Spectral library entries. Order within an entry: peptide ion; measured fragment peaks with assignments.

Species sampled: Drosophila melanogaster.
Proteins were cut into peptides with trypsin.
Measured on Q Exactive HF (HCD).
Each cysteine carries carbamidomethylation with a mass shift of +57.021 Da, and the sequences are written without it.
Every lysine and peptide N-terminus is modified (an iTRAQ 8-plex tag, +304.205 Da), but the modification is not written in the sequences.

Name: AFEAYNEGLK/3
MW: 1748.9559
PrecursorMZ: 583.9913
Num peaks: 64
100.112 6
101.071 2
102.055 5 immonium E
110.071 12
127.086 1
128.061 1
129.102 4
130.086 2
134.993 2
136.075 41 immonium Y
139.038 2
139.086 2
141.055 2
141.093 5
141.102 4
143.100 9
145.099 2
145.109 8
147.109 8
155.069 2
155.081 2
160.087 3
161.110 5
162.093 1
163.097 3
163.110 2
165.117 2
166.101 6
166.964 1
169.096 2
171.112 2
175.118 7
188.110 2
195.087 5
197.128 2
201.182 21
203.182 7
205.190 4
209.164 7
215.120 2
219.193 14
221.193 4
223.199 2
226.081 2
233.131 2
244.091 2
252.133 2
305.210 8 cleaved tag
322.246 7
348.248 2 a1
376.246 9 b1
435.329 12
451.313 27 y1
453.340 2
523.318 2 b2
548.335 2
548.415 46
552.362 2
564.395 2 y2
566.425 100
652.355 6 b3
723.392 9 b4
820.387 2
967.413 3
Assignment confidence: 99%

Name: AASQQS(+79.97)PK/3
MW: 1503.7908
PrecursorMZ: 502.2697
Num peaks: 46
101.070 67 immonium Q
102.054 12
110.070 34
112.086 12
139.085 24
141.091 12
141.101 10
143.099 62
145.098 23
145.108 44
147.107 38
157.096 11
159.102 13
160.086 30
161.109 27
162.093 36
163.096 100
163.110 24
165.116 27
166.100 93
167.079 14
175.118 13
176.112 9
181.059 9
201.181 78
203.181 26
205.188 10
219.190 41
221.191 16
223.199 13
229.117 9
250.117 12
263.123 15
299.058 13
300.869 11
305.207 41 cleaved tag
376.243 81 b1
380.205 96
398.215 79
444.278 9
447.278 61 b2
451.312 77 y1
516.300 13 b3-18
534.312 15 b3
548.365 14 y2
662.368 10 b4
Assignment confidence: 99%

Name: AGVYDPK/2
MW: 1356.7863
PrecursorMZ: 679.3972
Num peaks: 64
101.071 11
101.088 4
109.028 3
110.071 8
112.087 2
126.055 41
127.039 2
128.061 25
129.101 3
130.068 100
130.078 3
136.075 3 immonium Y
138.054 9
139.086 4
141.092 8
141.102 9
143.100 22
144.065 8
145.099 3
145.109 19
147.108 16
149.116 4
150.054 11
157.097 4
159.103 4
161.110 12
163.097 2
163.111 4
165.117 5
166.101 11
168.064 13
174.630 3
175.118 9
186.141 7
187.126 3
190.149 4
191.132 3
201.183 69
203.183 25
204.086 4
205.190 13
206.021 16
219.193 35
221.193 12
223.199 9
248.031 11
272.170 3
284.050 3
305.207 13 cleaved tag
347.252 6
348.252 85 a1
366.261 2
376.245 29 b1
433.266 10 b2
451.315 7 y1
475.312 3
532.333 11 b3
542.934 2
547.364 2
548.368 38 y2
638.349 2
702.437 3
810.420 13 b5
1053.581 3
Assignment confidence: 98%

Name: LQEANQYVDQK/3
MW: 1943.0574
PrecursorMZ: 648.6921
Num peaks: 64
101.071 24 immonium Q
102.055 14 immonium E
110.071 54
111.044 16
112.087 8
125.059 5
126.055 6
129.102 15
130.068 9
133.061 5
133.086 54
136.075 100 immonium Y
139.086 17
141.093 19
141.102 18
143.100 49
145.099 19
145.109 35
147.108 29
149.116 6
155.070 23
155.081 5
157.096 6
159.103 9
160.087 7
161.110 33
162.094 9
163.097 20
163.110 26
165.117 25
166.101 35
167.081 6
169.096 5
170.099 7
174.130 6
175.118 16
177.112 8
186.087 6
188.110 9
201.183 75
203.183 30
205.191 15
219.193 62
221.194 16
223.200 7
226.081 5
304.222 5
305.209 29 cleaved tag
348.252 19
358.984 8
399.983 5
400.993 5
404.279 6
418.293 32 b1
425.999 5
451.314 68 y1
546.350 17 b2
562.346 17 y2-17
579.373 7 y2
675.389 16 b3
694.394 5 y3
746.423 7 b4
860.471 6 b5
988.527 6 b6
Assignment confidence: 99%

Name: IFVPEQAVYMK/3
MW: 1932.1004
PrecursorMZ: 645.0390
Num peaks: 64
101.070 31 immonium Q
102.054 12 immonium E
110.071 9
111.043 4
129.101 13
133.085 20
136.074 60 immonium Y
139.085 8
141.053 7
141.091 10
141.101 9
143.099 33
143.117 7
145.098 12
145.109 17
147.107 17
149.115 7
155.069 13
155.080 5
158.079 4
160.086 8
161.109 9
162.093 10
163.110 8
165.116 7
166.100 19
172.106 8
175.118 12
199.107 19
201.181 55
203.182 16
205.188 9
215.118 7
215.137 21
219.111 9
219.191 46
221.192 14
223.199 6
227.100 37
233.129 7
244.127 25
259.091 7
267.113 9
305.206 22 cleaved tag
355.158 61 internal PEQ
376.242 7
390.297 8 a1
404.273 8
418.290 54 b1
420.233 6
426.194 18 internal PEQA
451.311 73 y1
517.355 6
537.362 8 a2
565.357 60 b2
582.350 34 y2
636.428 14 a3
664.424 100 b3
666.420 9
733.387 10
745.410 38 y3
844.472 8 y4
890.513 11 b5
1089.603 11 b7
Assignment confidence: 99%